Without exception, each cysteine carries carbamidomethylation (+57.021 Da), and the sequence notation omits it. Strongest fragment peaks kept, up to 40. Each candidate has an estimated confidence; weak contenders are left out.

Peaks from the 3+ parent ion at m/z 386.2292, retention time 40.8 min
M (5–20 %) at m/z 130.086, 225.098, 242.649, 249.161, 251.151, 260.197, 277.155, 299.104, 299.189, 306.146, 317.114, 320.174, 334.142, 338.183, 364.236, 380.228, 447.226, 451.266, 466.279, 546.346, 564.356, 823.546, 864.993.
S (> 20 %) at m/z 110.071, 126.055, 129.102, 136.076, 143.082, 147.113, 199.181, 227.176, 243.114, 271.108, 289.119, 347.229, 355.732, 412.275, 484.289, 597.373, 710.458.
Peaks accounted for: 147.113 = y1 +K; 260.197 = y2 +L; 347.229 = y3 +S; 484.289 = y4 +H; 242.649 = y4++; 597.373 = y5 +L; 299.189 = y5++; 710.458 = y6 +L; 355.732 = y6++; 823.546 = y7 +L; 412.275 = y7++; 334.142 = b2 +(ac)-QY; 447.226 = b3 +L; 129.102 = y1-H2O; 130.086 = y1-NH3; 466.279 = y4-H2O; 317.114 = b2-NH3; 143.082 = a1; 306.146 = a2; 380.228 = p-H2O+++; 199.181 = internal LL-CO; 225.098 = internal HS; 227.176 = internal LL; 249.161 = internal YL-CO; 251.151 = internal LH; 277.155 = internal YL; 320.174 = internal LHS-H2O; 338.183 = internal LHS; 364.236 = internal LLH; 451.266 = internal LLHS; 110.071 = imm(H); 136.076 = imm(Y)
Ranking:
  (ac)-QYLLLHSLK | near certain
PTMs: acetylation on the N-terminus
Chemical formula: C55H89N13O14
Monoisotopic mass: 1155.6652 Da
Precursor mass error: +0.5 ppm
Intensity explained: 70%
Backbone bonds with an ion: 7 of 8
Neutral mass: 1155.666 Da

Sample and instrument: Source organism: Homo sapiens. Digested with trypsin. The spectra were recorded with HCD fragmentation.